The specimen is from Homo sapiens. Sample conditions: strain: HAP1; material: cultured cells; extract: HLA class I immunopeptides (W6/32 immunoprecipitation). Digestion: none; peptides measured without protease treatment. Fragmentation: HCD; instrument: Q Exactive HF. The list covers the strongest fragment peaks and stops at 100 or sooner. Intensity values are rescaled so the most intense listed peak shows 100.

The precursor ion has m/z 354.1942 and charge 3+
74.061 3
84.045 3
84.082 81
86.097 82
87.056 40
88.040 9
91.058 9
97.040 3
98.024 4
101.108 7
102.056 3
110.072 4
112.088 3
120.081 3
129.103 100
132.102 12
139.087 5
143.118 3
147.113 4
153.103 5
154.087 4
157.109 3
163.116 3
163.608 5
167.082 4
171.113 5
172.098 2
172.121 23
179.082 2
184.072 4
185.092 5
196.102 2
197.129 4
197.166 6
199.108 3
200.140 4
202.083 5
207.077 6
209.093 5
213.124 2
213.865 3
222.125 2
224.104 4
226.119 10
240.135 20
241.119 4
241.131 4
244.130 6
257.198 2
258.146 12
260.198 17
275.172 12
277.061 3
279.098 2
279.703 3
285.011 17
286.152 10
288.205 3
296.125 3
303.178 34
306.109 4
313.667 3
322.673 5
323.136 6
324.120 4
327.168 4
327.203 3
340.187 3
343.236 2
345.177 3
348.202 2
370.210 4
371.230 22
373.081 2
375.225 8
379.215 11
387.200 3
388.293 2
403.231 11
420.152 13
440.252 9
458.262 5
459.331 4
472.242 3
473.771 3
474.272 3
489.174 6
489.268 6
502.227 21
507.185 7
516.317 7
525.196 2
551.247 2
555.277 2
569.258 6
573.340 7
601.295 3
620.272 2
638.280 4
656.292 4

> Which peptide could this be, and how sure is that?
KEISNNDKL
P(correct): 99%
Not ruled out: nothing close

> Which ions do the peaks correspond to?
imm(L/I) (86.10), imm(K-NH3) (84.08), imm(N) (87.06), b3 (371.23), b2-H2O (240.14), y2 (260.20), b2 (258.15), y1 (132.10), imm(D) (88.04), b4-H2O (440.25), y3 (375.23), a1 (101.11), y4 (489.27), b4 (458.26), b2-NH3 (241.12), imm(E) (102.06), y4-NH3 (472.24), imm(E-H2O) (84.05), b5-NH3 (555.28), a3 (343.24)
Probable second peptide in the scan: RETDVAKKI, charge 3, m/z 353.88; its peaks: b2 (286.15), b3 (387.20), y3 (388.29), y4 (459.33), b4 (502.23), b5 (601.30)